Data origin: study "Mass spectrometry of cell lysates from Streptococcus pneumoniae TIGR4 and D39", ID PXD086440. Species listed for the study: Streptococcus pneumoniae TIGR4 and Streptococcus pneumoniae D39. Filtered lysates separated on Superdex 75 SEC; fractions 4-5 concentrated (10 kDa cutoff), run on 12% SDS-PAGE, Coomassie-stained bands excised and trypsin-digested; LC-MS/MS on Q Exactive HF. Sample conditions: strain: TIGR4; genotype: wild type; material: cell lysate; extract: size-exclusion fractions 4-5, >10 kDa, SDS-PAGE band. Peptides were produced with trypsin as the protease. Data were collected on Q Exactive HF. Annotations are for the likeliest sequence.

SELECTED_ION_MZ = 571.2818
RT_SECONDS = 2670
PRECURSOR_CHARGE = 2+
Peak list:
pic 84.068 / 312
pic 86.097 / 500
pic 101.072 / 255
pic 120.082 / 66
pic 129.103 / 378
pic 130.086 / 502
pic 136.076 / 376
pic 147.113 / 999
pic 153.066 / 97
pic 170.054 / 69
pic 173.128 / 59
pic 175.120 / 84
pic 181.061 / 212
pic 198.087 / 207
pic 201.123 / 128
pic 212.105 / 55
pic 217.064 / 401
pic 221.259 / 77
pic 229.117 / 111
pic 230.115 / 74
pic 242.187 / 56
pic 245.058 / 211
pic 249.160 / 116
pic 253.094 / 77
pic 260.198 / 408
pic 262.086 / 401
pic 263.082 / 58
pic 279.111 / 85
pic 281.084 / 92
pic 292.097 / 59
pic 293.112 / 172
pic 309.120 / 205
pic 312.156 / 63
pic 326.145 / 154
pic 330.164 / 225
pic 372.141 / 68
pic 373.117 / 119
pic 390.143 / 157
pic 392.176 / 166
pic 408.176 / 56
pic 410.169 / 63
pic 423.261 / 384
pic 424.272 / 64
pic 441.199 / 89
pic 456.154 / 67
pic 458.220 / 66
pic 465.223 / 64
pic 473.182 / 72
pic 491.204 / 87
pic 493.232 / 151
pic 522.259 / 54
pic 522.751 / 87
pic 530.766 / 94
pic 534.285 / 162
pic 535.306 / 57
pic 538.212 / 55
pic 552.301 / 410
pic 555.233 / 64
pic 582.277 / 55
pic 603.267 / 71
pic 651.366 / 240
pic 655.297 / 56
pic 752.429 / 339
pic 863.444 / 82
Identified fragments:
147.113,y1+
260.198,y2+
423.261,y3+
552.301,y4+
651.366,y5+
752.429,y6+
262.086,b2+
390.143,b3+
129.103,y1-H2O+
130.086,y1-NH3+
242.187,y2-H2O+
534.285,y4-H2O+
863.444,y7-NH3+
198.087,b2-CH4SO+
245.058,b2-NH3+
326.145,b3-CH4SO+
372.141,b3-H2O+
373.117,b3-NH3+
473.182,b4-H2O+
173.128,TV-CO internal
201.123,TV internal
212.105,QT-H2O internal
229.117,VE internal
230.115,QT internal
293.112,EY internal
312.156,TVE-H2O internal
330.164,TVE internal
493.232,TVEY internal
86.097,immonium L/I
101.072,immonium Q
136.076,immonium Y
ID: M(ox)NQTVEYIK
Chance of being right: 0.99
Modified residues: oxidation on M1
Chemical formula: C49H80N12O17S
Matched intensity: 69%
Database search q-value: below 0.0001
Protein match: Uncharacterized protein (SPD_0547, A0A0H2ZNC3)
Order not fixed by the main ion series: M1-N2